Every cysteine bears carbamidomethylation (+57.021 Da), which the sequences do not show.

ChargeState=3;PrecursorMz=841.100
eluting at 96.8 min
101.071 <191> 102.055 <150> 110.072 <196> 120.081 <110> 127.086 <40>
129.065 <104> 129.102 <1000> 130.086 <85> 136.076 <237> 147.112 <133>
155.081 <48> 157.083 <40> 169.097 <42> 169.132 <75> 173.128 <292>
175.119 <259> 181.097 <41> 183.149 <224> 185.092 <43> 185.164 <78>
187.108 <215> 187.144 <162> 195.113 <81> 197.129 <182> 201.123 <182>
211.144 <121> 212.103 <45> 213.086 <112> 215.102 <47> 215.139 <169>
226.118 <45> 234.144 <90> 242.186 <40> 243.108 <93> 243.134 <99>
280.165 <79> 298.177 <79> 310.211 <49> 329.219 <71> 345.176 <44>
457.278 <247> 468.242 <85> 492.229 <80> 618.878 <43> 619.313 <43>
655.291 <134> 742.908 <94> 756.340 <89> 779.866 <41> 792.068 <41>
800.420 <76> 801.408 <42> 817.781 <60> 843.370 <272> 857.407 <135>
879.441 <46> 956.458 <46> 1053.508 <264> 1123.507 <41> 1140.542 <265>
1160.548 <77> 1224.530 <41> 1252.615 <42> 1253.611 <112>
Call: SLKQPLEQNQTISPLSTYEESK via the M+1 peak
Conf.: strong
Could also be: none in contention
PTMs: none; Theoretical neutral mass: 2519.2755 Da; Explained intensity: 53%; Bond coverage: 12 of 21; From protein: Zinc finger protein 148 (ZNF148, Q9UQR1); Observed mass: 2520.278 Da (M+1 peak); Order not fixed by the main ion series: S1-L2, P5-I12
Peak labels: {"immonium Q": 101.071, "immonium E": 102.055, "y1-H2O": 129.102, "y1-NH3": 130.086, "immonium Y": 136.076, "y1": 147.112, "a2": 173.128, "b2": 201.123, "y2": 234.144, "internal-ISP-H2O": 280.165, "internal-ISP": 298.177, "b3": 329.219, "y3-H2O": 345.176, "b4": 457.278, "internal-QPLE": 468.242, "y4": 492.229, "y5": 655.291, "y6": 756.340, "y7": 843.370, "y8": 956.458, "y9": 1053.508, "y10-NH3": 1123.507, "y10": 1140.542}

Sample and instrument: Source organism: Homo sapiens. Experimental condition: material: peripheral blood mononuclear cells; treatment: untreated control; extract: nuclear proteins; method: Q Exactive LC-MS/MS. Digestion protease: trypsin. Acquired with HCD fragmentation.